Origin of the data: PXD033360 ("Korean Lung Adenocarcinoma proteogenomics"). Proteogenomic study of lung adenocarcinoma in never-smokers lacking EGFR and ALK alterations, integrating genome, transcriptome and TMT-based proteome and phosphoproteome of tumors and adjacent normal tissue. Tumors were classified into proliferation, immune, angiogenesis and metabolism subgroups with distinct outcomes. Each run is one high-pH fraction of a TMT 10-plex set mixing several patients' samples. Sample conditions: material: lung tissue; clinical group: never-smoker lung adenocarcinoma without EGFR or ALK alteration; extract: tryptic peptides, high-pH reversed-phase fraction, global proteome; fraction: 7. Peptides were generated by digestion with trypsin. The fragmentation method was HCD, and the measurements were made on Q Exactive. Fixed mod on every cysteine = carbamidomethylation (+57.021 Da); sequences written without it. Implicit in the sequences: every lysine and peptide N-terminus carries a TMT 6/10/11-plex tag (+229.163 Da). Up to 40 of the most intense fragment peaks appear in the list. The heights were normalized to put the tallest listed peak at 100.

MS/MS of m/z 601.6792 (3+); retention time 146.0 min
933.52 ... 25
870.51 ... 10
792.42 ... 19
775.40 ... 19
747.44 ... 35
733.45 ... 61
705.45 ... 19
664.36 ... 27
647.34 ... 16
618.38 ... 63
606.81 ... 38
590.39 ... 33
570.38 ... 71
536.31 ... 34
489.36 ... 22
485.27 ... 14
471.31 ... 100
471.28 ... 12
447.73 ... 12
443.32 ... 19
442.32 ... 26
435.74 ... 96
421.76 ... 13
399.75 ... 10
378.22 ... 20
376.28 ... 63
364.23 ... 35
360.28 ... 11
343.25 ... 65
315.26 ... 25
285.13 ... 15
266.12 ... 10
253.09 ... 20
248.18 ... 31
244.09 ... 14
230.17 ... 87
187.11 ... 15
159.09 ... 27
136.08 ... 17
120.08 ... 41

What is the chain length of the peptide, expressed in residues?
It has 10 residues.

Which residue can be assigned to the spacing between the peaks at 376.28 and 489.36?
A residue mass of 113.08, that of leucine or isoleucine (L/I), matches the observed gap of 113.08.

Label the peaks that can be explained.
376.28,y1+
489.36,y2+
747.44,y4+
933.52,y5+
343.25,b1+
442.32,b2+
570.38,b3+
733.45,b4+
870.51,b5+
315.26,a1+
705.45,a4+
136.08,imm. Y
159.09,imm. W
230.17,intact tag

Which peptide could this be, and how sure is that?
IVQYHWEELK - 99%

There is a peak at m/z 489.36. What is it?
Peak m/z 489.36 -> y2+: the last 2 residues (LK), charge 1+.

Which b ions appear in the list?
b1, b2, b3, b4 and b5.

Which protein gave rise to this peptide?
Dyslexia-associated protein KIAA0319-like protein (KIAA0319L, Q8IZA0), residues 439 to 448.

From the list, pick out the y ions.
y1, y2, y4 and y5.